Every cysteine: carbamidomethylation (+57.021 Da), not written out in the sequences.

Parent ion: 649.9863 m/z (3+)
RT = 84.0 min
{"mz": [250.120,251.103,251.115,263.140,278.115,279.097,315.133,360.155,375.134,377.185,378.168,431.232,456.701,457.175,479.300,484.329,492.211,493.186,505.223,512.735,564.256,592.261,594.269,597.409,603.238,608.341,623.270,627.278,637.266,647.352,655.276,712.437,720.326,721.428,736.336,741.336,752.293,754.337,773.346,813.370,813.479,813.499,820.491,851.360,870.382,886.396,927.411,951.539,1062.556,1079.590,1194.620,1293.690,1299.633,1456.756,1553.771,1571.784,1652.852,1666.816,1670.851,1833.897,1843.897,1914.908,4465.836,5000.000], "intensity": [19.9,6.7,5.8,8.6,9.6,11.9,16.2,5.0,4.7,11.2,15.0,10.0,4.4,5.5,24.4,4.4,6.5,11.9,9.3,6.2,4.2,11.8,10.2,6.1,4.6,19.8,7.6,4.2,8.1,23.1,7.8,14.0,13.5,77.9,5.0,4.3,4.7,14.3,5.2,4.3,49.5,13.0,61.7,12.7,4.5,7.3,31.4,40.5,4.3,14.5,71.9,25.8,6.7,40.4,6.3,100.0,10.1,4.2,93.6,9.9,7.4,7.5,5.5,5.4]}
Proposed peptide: NYVDYVDQMVLEGFKK
Match confidence: confident
PTMs: none | Molecular formula: C89H134N20O27S | Calculated mass: 1946.9448 Da | Error: -4.0 ppm | Share of listed intensity explained: 72% | Bond coverage: 12 of 15 | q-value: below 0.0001 | Precursor neutral mass: 1946.937 Da
Matched peaks:
  250.120 a2
  251.103 int(DY-CO)
  263.140 int(YV)
  278.115 b2
  279.097 int(DY)
  360.155 b3-NH3
  375.134 int(DQM)
  377.185 b3
  378.168 int(YVD)
  479.300 y4
  492.211 b4
  608.341 y5
  627.278 a5
  637.266 b5-H2O
  647.352 y11++
  655.276 b5
  721.428 y6
  736.336 b6-H2O
  754.337 b6
  820.491 y7
  851.360 b7-H2O
  951.539 y8
  1062.556 y9-NH3
  1079.590 y9
  1194.620 y10
  1293.690 y11
  1456.756 y12
  1553.771 y13-H2O
  1571.784 y13
  1652.852 y14-H2O
  1670.851 y14
  1833.897 y15
Probable co-eluting peptide: WFDHNLNPITDIIPVR, charge 3, m/z 650.68; its peaks: y4 484.329, y5 597.409, y6 712.437, b6 813.370, b7 927.411

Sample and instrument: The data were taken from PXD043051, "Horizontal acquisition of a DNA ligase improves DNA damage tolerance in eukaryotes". The sample was obtained from Adineta vaga. Conditions of this sample: material: whole animal soluble protein extract. Proteolysis was carried out with trypsin. Mass spectrometer used: timsTOF Pro.